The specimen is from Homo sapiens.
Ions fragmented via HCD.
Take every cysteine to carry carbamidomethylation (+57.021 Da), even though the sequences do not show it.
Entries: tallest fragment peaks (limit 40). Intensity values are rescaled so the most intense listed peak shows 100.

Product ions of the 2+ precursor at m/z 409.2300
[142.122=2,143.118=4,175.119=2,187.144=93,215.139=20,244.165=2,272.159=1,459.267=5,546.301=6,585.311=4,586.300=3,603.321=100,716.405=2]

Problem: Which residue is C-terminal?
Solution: Arginine, i.e. R.

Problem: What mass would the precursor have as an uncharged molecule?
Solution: It is 816.445 Da, since (m/z − 1.00728) × 2 gives that value.

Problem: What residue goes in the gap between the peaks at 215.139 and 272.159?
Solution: Observed 57.020, residue mass 57.021, matched to glycine (G).

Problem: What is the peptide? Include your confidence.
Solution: TLGSGNLR
Confidence in the match: near certain

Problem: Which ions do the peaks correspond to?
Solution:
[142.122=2 ?,143.118=4 ?,175.119=2 y1,187.144=93 a2,215.139=20 b2,244.165=2 a3,272.159=1 b3,459.267=5 y4,546.301=6 y5,585.311=4 y6-H2O,586.300=3 ?,603.321=100 y6,716.405=2 y7]